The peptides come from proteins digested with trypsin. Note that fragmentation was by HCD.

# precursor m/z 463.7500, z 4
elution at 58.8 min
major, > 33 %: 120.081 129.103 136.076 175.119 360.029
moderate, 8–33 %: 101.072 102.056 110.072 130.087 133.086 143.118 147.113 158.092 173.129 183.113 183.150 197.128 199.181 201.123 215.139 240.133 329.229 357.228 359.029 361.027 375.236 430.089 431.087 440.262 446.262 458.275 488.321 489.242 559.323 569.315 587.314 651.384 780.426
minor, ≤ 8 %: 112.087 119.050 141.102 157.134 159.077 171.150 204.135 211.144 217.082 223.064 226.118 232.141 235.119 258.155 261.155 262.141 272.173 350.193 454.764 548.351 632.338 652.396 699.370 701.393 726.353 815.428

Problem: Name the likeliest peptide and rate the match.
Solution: {"RTVTEIDEKEYISLR": "99%"}

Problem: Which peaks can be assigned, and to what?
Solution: 136.08 -> immonium Y, 175.12 -> y1, 587.31 -> b5, 375.24 -> y3, 780.43 -> y6, 651.38 -> y5, 102.06 -> immonium E, 357.23 -> b3, 440.26 -> b4-H2O, 559.32 -> a5, 488.32 -> y4, 329.23 -> a3, 158.09 -> y1-NH3, 458.28 -> b4, 454.76 -> y7++, 258.16 -> b2, 815.43 -> b7, 112.09 -> immonium R-NH3